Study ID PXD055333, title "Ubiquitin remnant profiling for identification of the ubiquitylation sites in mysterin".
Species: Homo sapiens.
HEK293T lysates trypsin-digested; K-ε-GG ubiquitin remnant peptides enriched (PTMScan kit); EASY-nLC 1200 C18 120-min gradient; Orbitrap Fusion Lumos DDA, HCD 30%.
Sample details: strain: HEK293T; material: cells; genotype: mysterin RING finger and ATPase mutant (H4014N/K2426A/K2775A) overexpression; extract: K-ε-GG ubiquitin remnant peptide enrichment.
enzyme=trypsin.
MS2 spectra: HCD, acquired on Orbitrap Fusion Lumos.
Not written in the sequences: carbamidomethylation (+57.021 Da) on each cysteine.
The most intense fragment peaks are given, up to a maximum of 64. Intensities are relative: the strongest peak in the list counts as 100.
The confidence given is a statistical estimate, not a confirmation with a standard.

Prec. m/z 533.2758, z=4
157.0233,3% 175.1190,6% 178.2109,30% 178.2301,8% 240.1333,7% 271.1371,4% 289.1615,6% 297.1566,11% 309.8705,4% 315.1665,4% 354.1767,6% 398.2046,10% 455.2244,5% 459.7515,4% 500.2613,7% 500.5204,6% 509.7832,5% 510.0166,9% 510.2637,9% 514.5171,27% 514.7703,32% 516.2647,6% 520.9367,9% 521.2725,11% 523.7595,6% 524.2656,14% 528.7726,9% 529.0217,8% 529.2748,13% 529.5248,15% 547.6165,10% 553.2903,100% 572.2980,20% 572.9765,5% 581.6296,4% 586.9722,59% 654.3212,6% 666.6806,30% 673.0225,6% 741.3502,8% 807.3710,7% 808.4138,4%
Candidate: EK[GG]TPPRPQGQRPEPENR, 99%
Mods: a diglycine remnant of ubiquitin on K2
Formula: C88H144N32O30
Share of listed intensity explained: 49%
Bonds covered: 8 of 16
Species: Homo sapiens
Neutral mass: 2129.074 Da
Order taken from the database: E1-K2, T3-P4, P5-R6, P7-G9, Q10-R11, P12-E13, P14-E15
Explained peaks:
- b9(2+), 553.2903
- y15(3+), 586.9722
- p-NH3(4+) 2nd isotope, 529.5248
- p-NH3(4+) isotope, 529.2748
- y13(3+) isotope, 521.2725
- p-H2O(4+), 528.7726
- y13(3+), 520.9367
- p-NH3(4+), 529.0217
- y6, 741.3502
- y11(2+), 654.3212
- y2, 289.1615
- b2-H2O, 354.1767
- b8-NH3(2+), 516.2647
- y1, 175.1190
- b3-H2O, 455.2244
- b13(2+), 808.4138